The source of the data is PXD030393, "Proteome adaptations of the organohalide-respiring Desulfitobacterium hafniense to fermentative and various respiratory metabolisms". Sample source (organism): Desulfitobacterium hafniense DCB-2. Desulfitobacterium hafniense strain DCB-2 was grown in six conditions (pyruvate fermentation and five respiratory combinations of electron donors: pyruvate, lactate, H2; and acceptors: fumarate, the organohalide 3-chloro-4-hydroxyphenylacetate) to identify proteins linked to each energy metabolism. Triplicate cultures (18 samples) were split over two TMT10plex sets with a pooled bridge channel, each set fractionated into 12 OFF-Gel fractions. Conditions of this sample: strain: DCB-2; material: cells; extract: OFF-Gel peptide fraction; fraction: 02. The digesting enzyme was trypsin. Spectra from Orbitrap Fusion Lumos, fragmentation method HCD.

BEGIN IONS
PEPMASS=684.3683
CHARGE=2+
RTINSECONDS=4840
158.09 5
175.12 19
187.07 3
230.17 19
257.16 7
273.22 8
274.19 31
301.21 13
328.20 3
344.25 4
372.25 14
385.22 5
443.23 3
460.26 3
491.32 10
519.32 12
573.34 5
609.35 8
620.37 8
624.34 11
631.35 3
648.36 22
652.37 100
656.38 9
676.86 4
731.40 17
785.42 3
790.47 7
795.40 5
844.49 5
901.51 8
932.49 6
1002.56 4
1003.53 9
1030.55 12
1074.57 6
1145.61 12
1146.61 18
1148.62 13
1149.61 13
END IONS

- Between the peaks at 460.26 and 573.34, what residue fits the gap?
  The separation is 113.08, consistent with leucine or isoleucine (L/I) at residue mass 113.08.

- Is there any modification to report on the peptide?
  Yes, specifically a TMT 6/10/11-plex tag on the N-terminus and oxidation on M5.

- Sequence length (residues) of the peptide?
  Its length is 10 residues.

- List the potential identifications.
  [+229.1629]-AAFEM[+15.9949]IGEVR
Confidence: 99%

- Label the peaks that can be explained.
  y1-NH3	158.09
y1	175.12
cleaved tag	230.17
y2-NH3	257.16
a1	273.22
y2	274.19
b1	301.21
a2	344.25
b2	372.25
y3-H2O	385.22
y4-NH3	443.23
y4	460.26
a3	491.32
b3	519.32
y5	573.34
a4	620.37
b4	648.36
precursor-CH4SO^2	652.37
y6-CH4SO	656.38
b5-CH4SO	731.40
y7-CH4SO	785.42
b5	795.40
b6-CH4SO	844.49
b7-CH4SO	901.51
y8-CH4SO	932.49
y9-CH4SO	1003.53
b8-CH4SO	1030.55

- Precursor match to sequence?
  The m/z calculates to 684.3632, so the error is +7.5 ppm.

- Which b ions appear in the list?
  b1, b2, b3, b4 and b5.

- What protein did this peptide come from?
  Putative K(+)-stimulated pyrophosphate-energized sodium pump (hppA, B8FXV7), residues 521 to 530.

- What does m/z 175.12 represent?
  At m/z 175.12 the ion is y1, which denotes the last residue (R), charge 1+.